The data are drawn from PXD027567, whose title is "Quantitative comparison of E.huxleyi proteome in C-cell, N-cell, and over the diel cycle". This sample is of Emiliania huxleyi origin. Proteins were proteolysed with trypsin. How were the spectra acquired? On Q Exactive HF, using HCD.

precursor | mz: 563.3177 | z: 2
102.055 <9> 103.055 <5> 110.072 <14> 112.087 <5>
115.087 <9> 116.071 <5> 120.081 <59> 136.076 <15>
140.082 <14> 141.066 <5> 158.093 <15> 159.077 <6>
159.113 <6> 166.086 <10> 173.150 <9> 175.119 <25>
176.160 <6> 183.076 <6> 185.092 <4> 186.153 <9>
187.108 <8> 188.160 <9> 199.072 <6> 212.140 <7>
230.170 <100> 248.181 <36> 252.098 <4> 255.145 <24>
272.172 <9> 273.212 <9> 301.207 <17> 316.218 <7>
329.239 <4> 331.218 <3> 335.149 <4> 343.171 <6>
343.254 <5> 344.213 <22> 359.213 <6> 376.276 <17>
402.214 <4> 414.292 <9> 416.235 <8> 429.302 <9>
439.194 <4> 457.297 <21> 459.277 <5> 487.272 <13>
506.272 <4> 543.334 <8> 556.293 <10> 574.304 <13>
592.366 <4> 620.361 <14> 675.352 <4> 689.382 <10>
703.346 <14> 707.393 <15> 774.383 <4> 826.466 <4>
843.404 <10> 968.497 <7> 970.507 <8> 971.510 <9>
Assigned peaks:
175.119	y1 +R
272.172	y2 +P
506.272	y4 +SF
344.213	b1 +(tmt)-N
457.297	b2 +L
620.361	b3 +Y
707.393	b4 +S
158.093	y1-NH3
255.145	y2-NH3
402.214	y3-NH3
689.382	b4-H2O
316.218	a1
429.302	a2
592.366	a3
112.087	R-NH3 immonium
120.081	F immonium
136.076	Y immonium
230.170	whole tag
Interpretation: (tmt)-NLYSFPR (99%)
Precursor mass error: +2.4 ppm
Explained intensity: 48%
Neutral mass: 1124.621 Da
Stretches of unproven order: none